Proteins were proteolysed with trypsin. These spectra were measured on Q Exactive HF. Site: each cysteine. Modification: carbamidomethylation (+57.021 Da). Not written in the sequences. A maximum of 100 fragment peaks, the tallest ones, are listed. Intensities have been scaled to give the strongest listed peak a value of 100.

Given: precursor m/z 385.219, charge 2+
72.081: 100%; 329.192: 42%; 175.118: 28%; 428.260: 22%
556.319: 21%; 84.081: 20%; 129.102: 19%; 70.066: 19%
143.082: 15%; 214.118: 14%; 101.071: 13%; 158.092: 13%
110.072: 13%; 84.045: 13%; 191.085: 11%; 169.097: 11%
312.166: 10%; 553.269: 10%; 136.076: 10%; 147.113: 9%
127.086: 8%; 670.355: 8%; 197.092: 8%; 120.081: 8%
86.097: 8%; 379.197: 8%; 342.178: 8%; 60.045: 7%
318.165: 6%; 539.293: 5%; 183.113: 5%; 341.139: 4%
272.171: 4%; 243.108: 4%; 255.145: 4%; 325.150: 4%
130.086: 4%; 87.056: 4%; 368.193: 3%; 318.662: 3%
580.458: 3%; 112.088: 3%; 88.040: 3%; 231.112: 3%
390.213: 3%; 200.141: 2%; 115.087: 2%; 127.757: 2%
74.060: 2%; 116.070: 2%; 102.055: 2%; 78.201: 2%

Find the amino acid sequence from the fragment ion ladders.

At charge 2+, a precursor m/z of 385.219 gives a neutral mass of 768.423 Da.

Starting from water plus a proton (19.018), the y series reads from the C-terminus:
y1 175.118: +156.100 = R
y2 272.171: +97.053 = P
y3 329.192: +57.021 = G
y4 428.260: +99.068 = V
y5 556.319: +128.059 = Q
y6 670.355: +114.036 = N
How far from the last y ion to MH+? 99.08 = V

In the b series, reading runs from the N-terminus and begins at a proton (1.007):
b2 214.118: +213.111 = perhaps G + R, or N + V (order unknown)
b3 342.178: +128.060 = Q

Calculated mass 768.424 Da; matched peptide VNQVGPR.

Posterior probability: 99%
Annotated peaks: 70.066 [imm. P] | 72.081 [imm. V] | 84.045 [imm. Q-NH3] | 87.056 [imm. N] | 101.071 [imm. Q] | 112.088 [imm. R-NH3] | 158.092 [y1-NH3] | 175.118 [y1] | 197.092 [b2-NH3] | 214.118 [b2] | 243.108 [internal-NQ] | 255.145 [y2-NH3] | 272.171 [y2] | 312.166 [y3-NH3] | 325.150 [b3-NH3] | 329.192 [y3] | 342.178 [b3] | 428.260 [y4] | 539.293 [y5-NH3] | 556.319 [y5] | 670.355 [y6]